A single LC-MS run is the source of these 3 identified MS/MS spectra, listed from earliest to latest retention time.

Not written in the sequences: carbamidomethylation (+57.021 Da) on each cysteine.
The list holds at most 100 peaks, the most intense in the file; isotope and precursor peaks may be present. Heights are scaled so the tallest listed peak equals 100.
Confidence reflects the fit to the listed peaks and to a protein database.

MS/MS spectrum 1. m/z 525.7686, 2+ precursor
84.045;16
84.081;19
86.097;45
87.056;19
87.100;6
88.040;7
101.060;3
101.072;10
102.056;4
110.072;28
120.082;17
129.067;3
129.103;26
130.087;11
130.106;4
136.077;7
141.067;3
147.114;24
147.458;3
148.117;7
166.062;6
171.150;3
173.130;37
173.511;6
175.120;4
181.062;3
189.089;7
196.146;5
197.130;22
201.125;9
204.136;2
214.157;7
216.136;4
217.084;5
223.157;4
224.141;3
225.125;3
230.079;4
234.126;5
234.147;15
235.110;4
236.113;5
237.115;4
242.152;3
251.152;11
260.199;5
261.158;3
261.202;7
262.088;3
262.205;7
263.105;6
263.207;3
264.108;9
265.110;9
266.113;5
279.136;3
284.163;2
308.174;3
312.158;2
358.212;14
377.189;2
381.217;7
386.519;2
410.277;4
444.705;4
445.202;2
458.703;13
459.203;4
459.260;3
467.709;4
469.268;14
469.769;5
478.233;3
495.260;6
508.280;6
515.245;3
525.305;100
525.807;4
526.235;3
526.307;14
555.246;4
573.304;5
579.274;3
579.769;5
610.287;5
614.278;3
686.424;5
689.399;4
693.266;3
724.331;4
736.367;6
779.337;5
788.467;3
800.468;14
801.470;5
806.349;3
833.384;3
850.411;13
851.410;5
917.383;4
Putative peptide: SLNYNTPGGK (firm)
Bonds covered: 8 of 9
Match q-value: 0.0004
Species: Saccharomyces cerevisiae
Precursor neutral mass: 1049.523 Da
Fragment assignments: 84.081 = K-NH3 immonium; 86.097 = L/I immonium; 87.056 = N immonium; 87.100 = L/I immonium isotope; 129.103 = y1-H2O; 130.087 = y1-NH3; 130.106 = y1-H2O isotope; 136.077 = Y immonium; 147.114 = y1; 148.117 = y1 isotope; 173.130 = a2; 201.125 = b2; 204.136 = y2; 261.158 = y3; 358.212 = y4; 459.260 = y5; 478.233 = b4; 573.304 = y6; 736.367 = y7; 833.384 = y8-NH3; 850.411 = y8; 851.410 = y8 isotope

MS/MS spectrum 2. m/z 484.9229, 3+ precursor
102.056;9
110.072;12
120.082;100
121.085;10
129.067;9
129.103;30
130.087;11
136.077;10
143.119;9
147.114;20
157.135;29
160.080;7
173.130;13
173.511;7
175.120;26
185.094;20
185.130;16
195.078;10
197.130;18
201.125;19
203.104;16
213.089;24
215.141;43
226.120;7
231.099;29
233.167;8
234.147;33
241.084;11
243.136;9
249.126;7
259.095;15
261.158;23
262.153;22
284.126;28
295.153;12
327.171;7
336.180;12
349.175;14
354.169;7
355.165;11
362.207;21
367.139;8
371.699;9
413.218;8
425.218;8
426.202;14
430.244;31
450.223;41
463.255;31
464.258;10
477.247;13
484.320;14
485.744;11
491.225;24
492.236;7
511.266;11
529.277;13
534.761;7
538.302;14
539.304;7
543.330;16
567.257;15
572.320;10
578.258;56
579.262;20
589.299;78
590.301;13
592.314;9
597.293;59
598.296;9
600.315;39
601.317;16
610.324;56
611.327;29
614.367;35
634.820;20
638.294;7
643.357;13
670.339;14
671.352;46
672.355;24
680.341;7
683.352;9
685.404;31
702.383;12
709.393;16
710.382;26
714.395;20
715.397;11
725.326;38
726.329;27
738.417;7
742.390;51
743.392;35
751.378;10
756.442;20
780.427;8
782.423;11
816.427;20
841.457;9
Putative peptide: LATVDHNIPTESR (firm)
Bonds covered: 9 of 12
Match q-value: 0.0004
Species: Saccharomyces cerevisiae
Precursor neutral mass: 1451.747 Da
Fragment assignments: 102.056 = E immonium; 110.072 = H immonium; 157.135 = a2; 175.120 = y1; 185.130 = b2; 262.153 = y2; 295.153 = y5²⁺; 477.247 = y8²⁺; 534.761 = y9²⁺; 589.299 = y5; 590.301 = y5 isotope; 634.820 = y11²⁺; 670.339 = y12²⁺; 702.383 = y6; 751.378 = b7; 816.427 = y7

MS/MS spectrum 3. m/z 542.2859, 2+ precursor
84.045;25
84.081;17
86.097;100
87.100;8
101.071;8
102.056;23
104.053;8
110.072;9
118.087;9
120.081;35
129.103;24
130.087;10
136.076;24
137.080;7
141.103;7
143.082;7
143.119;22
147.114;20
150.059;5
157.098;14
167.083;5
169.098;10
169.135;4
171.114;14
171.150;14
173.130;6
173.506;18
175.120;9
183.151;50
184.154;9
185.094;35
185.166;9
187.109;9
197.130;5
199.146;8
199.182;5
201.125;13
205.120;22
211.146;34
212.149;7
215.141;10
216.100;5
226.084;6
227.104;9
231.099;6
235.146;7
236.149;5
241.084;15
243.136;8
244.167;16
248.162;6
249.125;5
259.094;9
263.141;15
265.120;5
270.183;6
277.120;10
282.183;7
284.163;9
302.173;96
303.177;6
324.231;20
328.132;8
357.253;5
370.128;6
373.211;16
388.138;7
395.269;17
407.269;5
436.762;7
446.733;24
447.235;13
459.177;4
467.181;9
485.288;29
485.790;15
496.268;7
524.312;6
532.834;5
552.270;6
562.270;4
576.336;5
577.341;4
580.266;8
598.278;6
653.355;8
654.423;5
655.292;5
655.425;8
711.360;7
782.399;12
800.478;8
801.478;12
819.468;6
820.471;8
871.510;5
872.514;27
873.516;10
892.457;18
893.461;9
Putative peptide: EEEPILAPSV (firm)
Bonds covered: 7 of 9
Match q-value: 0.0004
Species: Saccharomyces cerevisiae
Precursor neutral mass: 1082.557 Da
Fragment assignments: 84.045 = E-H2O immonium; 86.097 = L/I immonium; 87.100 = L/I immonium isotope; 102.056 = a1; 118.087 = y1; 187.109 = y2-H2O; 205.120 = y2; 231.099 = a2; 241.084 = b2-H2O; 259.094 = b2; 282.183 = internal-LAP; 284.163 = y3-H2O; 302.173 = y3; 303.177 = y3 isotope; 324.231 = internal-PIL; 370.128 = b3-H2O; 373.211 = y4; 388.138 = b3; 395.269 = internal-PILA; 467.181 = b4-H2O; 580.266 = b5-H2O; 598.278 = b5; 711.360 = b6; 782.399 = b7

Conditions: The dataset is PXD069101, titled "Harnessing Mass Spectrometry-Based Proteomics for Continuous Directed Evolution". This sample is of Saccharomyces cerevisiae origin. Yeast OrthoRep populations carrying the Arabidopsis methionine synthases AtMS1 or AtMS2 were continuously evolved under rising selenomethionine in methionine-free medium. Label-free untargeted proteomics compared evolved with unevolved (starter) populations of each enzyme to assess target enzyme abundance and host methionine metabolic adaptation. The enzyme used for digestion was trypsin. Fragmentation was done with HCD.